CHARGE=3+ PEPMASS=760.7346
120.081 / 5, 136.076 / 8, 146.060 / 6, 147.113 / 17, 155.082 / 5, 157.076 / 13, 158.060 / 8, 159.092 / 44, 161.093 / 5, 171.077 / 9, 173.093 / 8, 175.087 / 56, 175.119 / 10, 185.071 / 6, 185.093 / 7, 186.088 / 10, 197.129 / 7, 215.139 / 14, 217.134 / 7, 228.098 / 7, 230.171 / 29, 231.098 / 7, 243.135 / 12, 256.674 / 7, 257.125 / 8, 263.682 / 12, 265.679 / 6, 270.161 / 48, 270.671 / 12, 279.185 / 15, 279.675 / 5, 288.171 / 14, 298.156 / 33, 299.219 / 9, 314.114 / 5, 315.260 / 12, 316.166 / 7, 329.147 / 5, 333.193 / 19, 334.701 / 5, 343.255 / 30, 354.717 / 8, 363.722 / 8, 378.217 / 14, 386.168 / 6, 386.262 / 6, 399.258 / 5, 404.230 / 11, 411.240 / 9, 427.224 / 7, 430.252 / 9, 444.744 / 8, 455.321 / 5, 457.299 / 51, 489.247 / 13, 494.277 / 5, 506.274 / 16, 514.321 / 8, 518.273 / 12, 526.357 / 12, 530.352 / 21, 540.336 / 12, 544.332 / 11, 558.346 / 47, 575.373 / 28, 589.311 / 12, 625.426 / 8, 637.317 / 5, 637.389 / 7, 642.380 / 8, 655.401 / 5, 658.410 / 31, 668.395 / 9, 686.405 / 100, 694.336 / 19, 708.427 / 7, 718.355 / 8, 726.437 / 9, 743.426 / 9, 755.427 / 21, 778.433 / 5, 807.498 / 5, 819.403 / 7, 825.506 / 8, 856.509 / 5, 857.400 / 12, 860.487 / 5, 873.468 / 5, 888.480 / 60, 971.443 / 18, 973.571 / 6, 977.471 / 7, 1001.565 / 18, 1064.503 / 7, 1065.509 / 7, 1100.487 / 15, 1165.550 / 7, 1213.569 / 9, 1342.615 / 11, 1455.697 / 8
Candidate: EAPK(tmt)AVIELENYGMPFSR 95%
Mods: a TMT 6/10/11-plex tag on K4; Bond coverage: 12 of 17; Organism: Drosophila melanogaster; Measured neutral mass: 2279.182 Da; Order taken from the database: E1-K4, P15-S17
Annotation: intact tag = 230.171, y6 = 694.336, y8 = 971.443, y4 = 506.274, y9 = 1100.487, y4-17 = 489.247, y7 = 857.400, y11 = 1342.615, y1 = 175.119, y10 = 1213.569, b5 = 726.437, Y immonium = 136.076, b5-18^2+ = 354.717, b6 = 825.506, y12 = 1455.697, b5^2+ = 363.722, a2 = 173.093, b5-18 = 708.427, b4-18 = 637.389, b4 = 655.401, b6-18 = 807.498, y5 = 637.317, F immonium = 120.081

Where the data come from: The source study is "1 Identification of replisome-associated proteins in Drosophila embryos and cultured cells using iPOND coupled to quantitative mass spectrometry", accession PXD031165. Organism: Drosophila melanogaster. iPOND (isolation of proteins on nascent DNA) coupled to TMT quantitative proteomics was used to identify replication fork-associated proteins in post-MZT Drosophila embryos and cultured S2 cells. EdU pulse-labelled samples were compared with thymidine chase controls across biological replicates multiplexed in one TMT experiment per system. Sample details: extract: iPOND streptavidin pull-down of EdU-labelled nascent chromatin; multiplexed conditions: EdU pulse and thymidine chase replicates. Peptides were generated by digestion with trypsin. Precursors were fragmented using HCD.